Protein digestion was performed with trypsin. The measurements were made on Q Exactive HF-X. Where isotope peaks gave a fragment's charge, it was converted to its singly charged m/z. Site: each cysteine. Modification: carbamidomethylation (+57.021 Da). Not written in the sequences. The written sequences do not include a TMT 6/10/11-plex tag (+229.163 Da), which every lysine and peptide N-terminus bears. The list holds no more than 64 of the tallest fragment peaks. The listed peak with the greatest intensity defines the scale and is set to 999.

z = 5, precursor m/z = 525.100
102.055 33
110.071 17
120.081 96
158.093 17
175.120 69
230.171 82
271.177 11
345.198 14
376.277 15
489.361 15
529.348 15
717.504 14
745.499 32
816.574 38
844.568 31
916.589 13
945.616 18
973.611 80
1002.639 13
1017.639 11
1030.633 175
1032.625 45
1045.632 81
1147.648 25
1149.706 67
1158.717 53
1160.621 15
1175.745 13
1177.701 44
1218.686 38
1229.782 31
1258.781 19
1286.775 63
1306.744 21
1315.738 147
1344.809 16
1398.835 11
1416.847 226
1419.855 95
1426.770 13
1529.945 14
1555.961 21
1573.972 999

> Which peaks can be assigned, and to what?
175.120 -> y1 +R, 1032.625 -> y6, 1147.648 -> y7 +D, 1218.686 -> y8 +A, 1315.738 -> y9 +P, 745.499 -> b3 +KGT, 844.568 -> b4 +V, 973.611 -> b5 +E, 1030.633 -> b6 +G, 1177.701 -> b7 +F, 1306.744 -> b8 +E, 158.093 -> y1-NH3, 271.177 -> y2-NH3, 1426.770 -> y10-H2O, 717.504 -> a3, 816.574 -> a4, 945.616 -> a5, 1002.639 -> a6, 1149.706 -> a7, 102.055 -> imm. E, 120.081 -> imm. F, 230.171 -> whole tag

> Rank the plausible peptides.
{"KGTVEGFEPADNKCLLR": "99%"}